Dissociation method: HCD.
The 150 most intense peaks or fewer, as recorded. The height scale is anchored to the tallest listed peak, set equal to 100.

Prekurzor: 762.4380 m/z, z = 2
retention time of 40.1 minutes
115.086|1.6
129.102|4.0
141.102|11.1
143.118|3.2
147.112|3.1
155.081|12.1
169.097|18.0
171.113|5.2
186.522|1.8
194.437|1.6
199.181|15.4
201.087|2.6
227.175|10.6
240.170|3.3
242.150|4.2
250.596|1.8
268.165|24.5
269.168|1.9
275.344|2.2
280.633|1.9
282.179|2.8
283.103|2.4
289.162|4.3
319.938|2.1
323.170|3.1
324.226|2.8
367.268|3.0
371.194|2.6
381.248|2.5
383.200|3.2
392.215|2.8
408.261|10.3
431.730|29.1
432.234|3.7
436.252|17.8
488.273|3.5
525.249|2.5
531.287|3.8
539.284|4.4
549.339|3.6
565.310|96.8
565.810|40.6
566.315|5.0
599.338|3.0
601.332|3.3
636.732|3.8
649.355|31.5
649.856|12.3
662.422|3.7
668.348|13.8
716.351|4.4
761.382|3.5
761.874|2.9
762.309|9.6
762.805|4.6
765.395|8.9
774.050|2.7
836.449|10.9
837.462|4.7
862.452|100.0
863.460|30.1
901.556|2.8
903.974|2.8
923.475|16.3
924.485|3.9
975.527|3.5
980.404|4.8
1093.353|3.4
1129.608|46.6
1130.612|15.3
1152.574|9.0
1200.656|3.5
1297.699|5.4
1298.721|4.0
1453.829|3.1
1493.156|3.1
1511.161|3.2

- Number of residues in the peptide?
  15 amino acid residues.

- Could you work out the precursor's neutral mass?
  Mass (neutral) 1522.861 Da, computed as (m/z − 1.00728) × 2.

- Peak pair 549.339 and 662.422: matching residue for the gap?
  The gap amounts to 113.083; the matching residue is leucine or isoleucine (L/I) at residue mass 113.084.

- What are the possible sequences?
  LLPAPGLPPHGQQAK - confident

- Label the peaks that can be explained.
  862.452 = y8+, 565.310 = y11++, 1129.608 = y11+, 565.810 = y11++ isotope, 649.355 = y13++, 863.460 = y8+ isotope, 431.730 = y8++, 268.165 = internal PGL, 169.097 = internal PA, 436.252 = internal PAPGL, 199.181 = a2+, 1130.612 = y11+ isotope, 668.348 = y6+, 649.856 = y13++ isotope, 155.081 = internal PG, 141.102 = internal PA-CO, 227.175 = b2+, 765.395 = y7+, 1297.699 = y13+, 171.113 = internal GL, 566.315 = y11++ 2nd isotope, 129.102 = y1-H2O+, 531.287 = y5+, 662.422 = b7+, 432.234 = y8++ isotope, 549.339 = b6+, 1200.656 = y12+, 975.527 = y9+, 488.273 = y9++, 143.118 = internal GL-CO, 383.200 = y7++, 147.112 = y1+, 323.170 = internal PAPG, 282.179 = internal LPA, 324.226 = b3+, 269.168 = internal PGL isotope

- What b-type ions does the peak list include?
  b2, b3, b6 and b7.

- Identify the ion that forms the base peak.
  That peak, m/z 862.452, is y8+: the last 8 residues (PPHGQQAK), charge 1+.

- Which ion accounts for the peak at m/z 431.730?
  Peak at m/z 431.730, assigned y8++: the last 8 residues (PPHGQQAK), charge 2+.

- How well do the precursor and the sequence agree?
  Calculation gives m/z 762.4383, hence an error of -0.4 ppm.